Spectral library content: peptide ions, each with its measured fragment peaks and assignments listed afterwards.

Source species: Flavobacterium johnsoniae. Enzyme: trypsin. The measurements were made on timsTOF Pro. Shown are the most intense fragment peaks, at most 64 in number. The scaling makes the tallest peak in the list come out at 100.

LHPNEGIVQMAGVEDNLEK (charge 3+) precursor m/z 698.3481
228.133 7 int VQ
251.149 8 b(2)
252.061 7
301.114 7 int NEG
394.201 7
398.163 5 int PNEG
416.736 8
439.253 5
506.249 9
511.251 12 int PNEGI
514.276 5
536.235 5
539.253 8
547.288 9
559.802 6
560.285 43 b(10)(2+)
560.785 56 b(10)(2+) 13C
595.802 5 b(11)(2+)
601.245 5
608.285 22 y(11)-H2O(2+)
610.316 13 int PNEGIV
611.296 6
617.294 32 y(11)(2+)
618.789 5
619.312 11
624.308 11 b(12)(2+)
648.311 18 b(6)
665.836 7
677.763 7
687.672 6
692.677 7 parent-NH3(3+)
709.384 6
738.375 6 b(14)(2+)
739.369 6
747.331 5
747.356 38 y(6)
761.399 51 b(7)
763.359 6
828.366 5
832.471 9 a(8)
846.417 30 y(7)
860.460 100 b(8)
878.365 5
881.438 16
886.489 5
903.440 87 y(8)
904.468 6
909.431 6 b(17)(2+)
923.477 6
925.889 6
933.445 6
971.489 6 b(9)-NH3
974.476 29 y(9)
976.486 14
988.518 87 b(9)
990.531 7
1021.507 6
1105.528 12 y(10)
1106.510 5
1107.519 37
1119.563 22 b(10)
1234.582 13
1848.907 26
2098.021 23
ID confidence: 0.99

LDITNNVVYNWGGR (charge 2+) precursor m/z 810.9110
289.158 11 y(3)
298.140 4
330.162 6
366.177 4
426.235 4
429.208 10 int TNNV
443.228 5 int ITNN
475.227 7
475.241 15 y(4)
476.238 6
494.261 7
498.307 5
513.274 4
530.289 6
539.279 4 b(5)-H2O
542.298 8
549.268 5
557.283 5
557.302 4 b(5)
558.248 4
577.298 5
580.277 4
589.284 41 y(5)
597.341 4
624.328 7
638.273 5
639.354 4
640.816 4
641.310 7
654.317 32 b(6)-NH3
664.374 4
671.341 15 b(6)
673.335 4
696.860 7 y(12)(2+)
709.359 6
725.386 6
726.382 7
728.345 4
737.859 6
742.421 4
743.406 8
748.335 4
752.348 83 y(6)
753.383 31 b(7)-NH3
754.869 5
770.403 36 b(7)
789.370 6
791.424 4
794.381 7
802.902 14
834.379 4 y(7)-NH3
841.482 6
851.416 100 y(7)
870.478 6
950.470 19
950.498 13 y(8)
1025.590 4
1064.533 16 y(9)
1064.601 4
1161.541 11 y(10)-NH3
1178.562 13 y(10)
1279.615 15 y(11)
1290.594 4
1620.823 46 parent
ID confidence: 0.99

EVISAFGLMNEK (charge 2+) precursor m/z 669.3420
201.125 17 a(2)
229.116 24 b(2)
270.111 12
322.152 8
324.193 17 b(3)-H2O
342.164 8
342.193 8
342.208 7 b(3)
360.187 8
369.177 8
373.168 8 y(3)-NH3
375.207 7
378.130 7
383.221 8
390.197 22 y(3)
393.212 29
412.226 11
418.179 9
423.663 11
430.239 11
452.180 9
456.186 9
465.244 7
474.198 7
483.268 11
484.693 7
489.257 7
494.694 8
498.229 7
509.679 9
513.271 8
518.230 7
521.244 28 y(4)
523.274 7
545.235 18
545.781 7
547.292 7
564.262 9
568.777 9
569.264 9
574.338 10
589.273 13
615.257 8
651.770 7
674.320 9 y(6)-NH3
691.343 100 y(6)
736.453 8
787.417 9
789.399 7
799.436 14 b(8)-H2O
820.398 11 y(7)-H2O
821.392 14 y(7)-NH3
838.406 67 y(7)
867.446 11
894.399 7
909.443 79 y(8)
910.471 8
963.459 10
996.482 79 y(9)
1077.567 10
1080.064 7
1105.951 8
1109.569 96 y(10)
1164.647 7
ID confidence: 0.99

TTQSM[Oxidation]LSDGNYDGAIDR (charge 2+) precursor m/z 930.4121
345.123 3
400.185 2 b(4)-H2O
403.227 5 y(3)
418.192 2 b(4)
419.203 2
438.182 3
446.166 2
529.217 2
531.293 4 y(5)
547.219 8 b(5)-H2O
565.225 2 b(5)
570.289 2
607.146 4
612.362 3
638.193 2
638.269 3
646.819 3
661.305 2
678.311 6 b(6)
694.328 2
704.169 4
707.854 2
721.332 2
736.114 3
747.339 2 b(7)-H2O
765.337 3 b(7)
772.552 4
777.366 3
785.338 3
788.318 2
794.778 2
806.828 3
809.377 4 y(7)
810.186 3
819.838 2
820.350 4 y(15)-H2O(2+)
826.366 3
828.197 3
829.360 3 y(15)(2+)
841.874 3
845.941 3
867.884 3
878.900 2
893.201 2
898.908 4
914.390 2
932.371 3
932.628 5
932.918 3
936.786 2
973.508 2
980.434 16 y(9)
1095.454 9 y(10)
1182.511 2 y(11)
1182.549 2
1183.517 4
1185.508 2
1297.584 3
1297.618 3
1442.636 4 y(13)
1842.791 12
1842.866 7
1859.810 100 parent
1861.909 94
ID confidence: 0.99